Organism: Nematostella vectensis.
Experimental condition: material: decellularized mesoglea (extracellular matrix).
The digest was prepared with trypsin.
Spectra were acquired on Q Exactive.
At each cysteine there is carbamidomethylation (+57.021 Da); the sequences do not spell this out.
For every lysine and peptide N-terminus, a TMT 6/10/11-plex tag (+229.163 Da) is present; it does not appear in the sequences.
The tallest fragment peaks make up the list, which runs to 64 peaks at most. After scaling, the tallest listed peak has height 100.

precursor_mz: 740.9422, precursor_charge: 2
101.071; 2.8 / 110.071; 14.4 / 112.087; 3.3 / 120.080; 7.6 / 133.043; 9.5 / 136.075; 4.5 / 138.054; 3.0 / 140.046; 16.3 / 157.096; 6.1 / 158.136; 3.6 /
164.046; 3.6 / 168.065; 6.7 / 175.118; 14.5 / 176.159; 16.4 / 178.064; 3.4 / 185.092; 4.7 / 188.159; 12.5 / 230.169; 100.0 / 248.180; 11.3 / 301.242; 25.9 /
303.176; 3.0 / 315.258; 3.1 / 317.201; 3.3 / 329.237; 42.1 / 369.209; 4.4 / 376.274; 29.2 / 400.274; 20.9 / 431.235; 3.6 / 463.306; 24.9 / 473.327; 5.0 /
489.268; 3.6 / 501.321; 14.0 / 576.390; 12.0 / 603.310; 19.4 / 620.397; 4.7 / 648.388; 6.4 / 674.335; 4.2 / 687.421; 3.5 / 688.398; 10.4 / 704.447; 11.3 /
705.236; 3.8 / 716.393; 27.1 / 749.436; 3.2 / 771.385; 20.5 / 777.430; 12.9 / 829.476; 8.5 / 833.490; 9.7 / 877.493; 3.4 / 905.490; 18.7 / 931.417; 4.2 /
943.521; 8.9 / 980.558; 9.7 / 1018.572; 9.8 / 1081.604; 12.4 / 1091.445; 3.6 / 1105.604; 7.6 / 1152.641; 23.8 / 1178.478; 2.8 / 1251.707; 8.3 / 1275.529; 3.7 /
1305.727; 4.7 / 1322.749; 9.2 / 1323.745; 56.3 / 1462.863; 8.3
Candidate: VATFEQLSK
Assignment confidence: near certain, 99%
Lower-ranked matches: none found
Modifications: only the fixed ones
Precursor error: -0.3 ppm
Backbone bonds with an ion: 8 of 8
From protein: VWFA domain-containing protein (NEMVEDRAFT_v1g223090, A7T6P7)
Neutral mass: 1479.870 Da
Stretches of unproven order: none
Assignments:
mz,ion
376.274,y1
463.306,y2
576.390,y3
704.447,y4
833.490,y5
980.558,y6
1081.604,y7
1152.641,y8
329.237,b1
400.274,b2
501.321,b3
648.388,b4
777.430,b5
905.490,b6
1018.572,b7
1105.604,b8
687.421,y4-NH3
301.242,a1
473.327,a3
620.397,a4
749.436,a5
877.493,a6
101.071,imm Q
120.080,imm F
230.169,cleaved tag